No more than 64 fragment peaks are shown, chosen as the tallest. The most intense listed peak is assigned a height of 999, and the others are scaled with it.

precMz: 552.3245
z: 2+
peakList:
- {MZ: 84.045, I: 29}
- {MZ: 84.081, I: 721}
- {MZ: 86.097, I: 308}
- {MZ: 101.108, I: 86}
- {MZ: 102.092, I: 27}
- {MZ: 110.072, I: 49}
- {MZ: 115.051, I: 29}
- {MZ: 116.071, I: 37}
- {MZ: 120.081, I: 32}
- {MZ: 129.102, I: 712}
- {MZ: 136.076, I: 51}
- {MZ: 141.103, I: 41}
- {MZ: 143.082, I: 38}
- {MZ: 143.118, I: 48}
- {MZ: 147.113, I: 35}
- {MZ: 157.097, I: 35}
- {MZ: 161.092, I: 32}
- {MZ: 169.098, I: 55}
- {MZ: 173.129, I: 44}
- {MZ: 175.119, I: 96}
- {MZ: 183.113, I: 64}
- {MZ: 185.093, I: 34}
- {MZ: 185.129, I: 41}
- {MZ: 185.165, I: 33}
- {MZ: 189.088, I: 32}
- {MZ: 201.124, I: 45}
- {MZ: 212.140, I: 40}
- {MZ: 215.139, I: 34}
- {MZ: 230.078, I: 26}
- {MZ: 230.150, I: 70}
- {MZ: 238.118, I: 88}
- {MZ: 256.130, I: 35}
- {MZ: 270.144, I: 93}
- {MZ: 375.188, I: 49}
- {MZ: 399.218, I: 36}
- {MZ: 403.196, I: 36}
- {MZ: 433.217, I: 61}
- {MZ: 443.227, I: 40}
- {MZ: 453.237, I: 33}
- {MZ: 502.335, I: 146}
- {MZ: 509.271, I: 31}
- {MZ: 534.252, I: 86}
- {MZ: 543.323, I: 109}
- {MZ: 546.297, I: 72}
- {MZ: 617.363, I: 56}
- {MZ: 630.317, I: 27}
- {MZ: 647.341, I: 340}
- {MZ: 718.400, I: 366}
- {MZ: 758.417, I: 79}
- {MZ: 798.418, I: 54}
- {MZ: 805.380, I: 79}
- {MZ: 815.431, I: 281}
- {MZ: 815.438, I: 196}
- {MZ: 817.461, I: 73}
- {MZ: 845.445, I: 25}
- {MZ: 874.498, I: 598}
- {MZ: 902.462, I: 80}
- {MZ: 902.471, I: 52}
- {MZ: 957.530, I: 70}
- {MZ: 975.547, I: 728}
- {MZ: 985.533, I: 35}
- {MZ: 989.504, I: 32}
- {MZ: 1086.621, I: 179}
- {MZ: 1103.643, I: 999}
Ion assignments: y1 (175.119), y4 (502.335), y5 (617.363), y8 (874.498), y9 (975.547), b2 (230.150), y9-H2O (957.530), b2-H2O (212.140), b3-NH3 (270.144), a1 (101.108), p-H2O²⁺ (543.323), p (1103.643), Imm-K-NH3 (84.081), Imm-L/I (86.097)
Proposed peptide: KTGVTDTILR
Reliability: firm, 99%
Precursor mass error: -0.2 ppm
Cleavages seen: 5 of 9
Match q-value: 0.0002
Order not fixed by the main ion series: G3-T5, T7-L9

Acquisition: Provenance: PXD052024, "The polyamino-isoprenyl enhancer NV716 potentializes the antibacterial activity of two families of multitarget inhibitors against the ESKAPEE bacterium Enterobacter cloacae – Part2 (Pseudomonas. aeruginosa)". Taxon: Pseudomonas aeruginosa BWHPSA046. Sample details: strain: PAO1; material: total cell lysate; extract: streptavidin enrichment of desthiobiotin-clicked proteins. The protease used was trypsin. Source instrument: Q Exactive Plus. Charge deconvolution was applied to those fragments whose charge was readable.